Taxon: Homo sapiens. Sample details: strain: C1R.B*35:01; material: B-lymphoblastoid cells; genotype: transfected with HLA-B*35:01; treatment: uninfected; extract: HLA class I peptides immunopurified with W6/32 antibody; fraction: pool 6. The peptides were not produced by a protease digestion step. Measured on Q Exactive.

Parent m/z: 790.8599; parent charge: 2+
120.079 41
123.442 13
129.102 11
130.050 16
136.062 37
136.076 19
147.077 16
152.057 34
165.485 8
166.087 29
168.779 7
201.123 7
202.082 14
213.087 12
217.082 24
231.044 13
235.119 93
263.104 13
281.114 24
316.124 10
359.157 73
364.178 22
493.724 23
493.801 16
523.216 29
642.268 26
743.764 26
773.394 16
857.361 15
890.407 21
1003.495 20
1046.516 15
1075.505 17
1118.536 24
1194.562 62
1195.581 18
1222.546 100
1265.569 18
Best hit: SNNFDLNRNFPDQ
Posterior probability: 99%
Lower-ranked matches: n/a
Elemental formula: C67H97N21O24 | Calculated mass: 1579.7015 Da | Error: +2.3 ppm | Matched intensity: 44% | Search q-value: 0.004 | Protein match: Carboxypeptidase D (CPD, O75976) | Organism: Homo sapiens | Order not fixed by the main ion series: S1-N2, N7-N9, P11-D12
Explained peaks:
| m/z | ion |
|---|---|
| 1222.55 | b10+ |
| 359.16 | y3+ |
| 1194.56 | a10+ |
| 120.08 | imm(F) |
| 1118.54 | y9+ |
| 890.41 | y7+ |
| 1003.50 | y8+ |
| 1265.57 | y10+ |
| 1075.51 | b9+ |
| 147.08 | y1+ |
| 130.05 | y1-NH3+ |
| 202.08 | b2+ |
| 316.12 | b3+ |